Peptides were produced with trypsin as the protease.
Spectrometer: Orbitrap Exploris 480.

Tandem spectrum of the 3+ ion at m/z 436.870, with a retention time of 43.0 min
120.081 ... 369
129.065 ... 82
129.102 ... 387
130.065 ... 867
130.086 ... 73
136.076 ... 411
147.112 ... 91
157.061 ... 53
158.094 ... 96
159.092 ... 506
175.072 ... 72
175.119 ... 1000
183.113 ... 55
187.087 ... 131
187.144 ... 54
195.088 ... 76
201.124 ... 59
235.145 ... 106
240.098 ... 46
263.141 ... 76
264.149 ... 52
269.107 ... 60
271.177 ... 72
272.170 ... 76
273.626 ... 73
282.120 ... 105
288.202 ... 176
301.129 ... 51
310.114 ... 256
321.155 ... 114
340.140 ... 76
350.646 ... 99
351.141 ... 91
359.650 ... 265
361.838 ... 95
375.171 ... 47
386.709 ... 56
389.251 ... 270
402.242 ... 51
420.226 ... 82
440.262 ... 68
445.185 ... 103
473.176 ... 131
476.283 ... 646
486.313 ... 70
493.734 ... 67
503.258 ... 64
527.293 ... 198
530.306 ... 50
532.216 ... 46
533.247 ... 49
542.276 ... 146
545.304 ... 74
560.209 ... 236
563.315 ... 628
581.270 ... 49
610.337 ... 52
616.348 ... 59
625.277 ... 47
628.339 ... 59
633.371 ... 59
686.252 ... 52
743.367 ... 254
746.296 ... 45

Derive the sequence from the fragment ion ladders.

The precursor ion (m/z 436.870, charge 3+) has a neutral mass of 1307.588 Da.

y ladder, starting at 19.018 for water plus a proton, read from the C-terminus:
y1 175.119: +156.101 = R
y2 288.202: +113.083 = L/I
y3 389.251: +101.049 = T
y4 476.283: +87.032 = S
y5 563.315: +87.032 = S
Interval from the last y ion to the full peptide (MH+): 745.28 = an open gap

Series: b; read from: N-terminus; start: a proton (1.007):
b ion 310.114: +309.107 = an open gap
b ion 473.176: +163.062 = Y
b ion 560.209: +87.033 = S
b ion 746.296: +186.087 = W

Combined: [309.107 Da]YSWSSTLR. These steps give only the mass of each gap. I and L are not distinguished.

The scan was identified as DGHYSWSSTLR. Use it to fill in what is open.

Gap 309.107 -> DGH (309.107)
Calculated mass 1307.589 Da; observed 1307.588 Da.

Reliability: 99%
Ions assigned: [(175.119, "y1"), (476.283, "y4"), (563.315, "y5"), (159.092, "imm W"), (136.076, "imm Y"), (389.251, "y3"), (310.114, "b3"), (560.209, "b5"), (288.202, "y2"), (473.176, "b4"), (282.120, "a3"), (445.185, "a4"), (158.094, "y1-17"), (195.088, "int GH"), (545.304, "y5-18"), (175.072, "int SS"), (271.177, "y2-17"), (157.061, "int SS-18"), (301.129, "int HY"), (532.216, "a5"), (746.296, "b6")]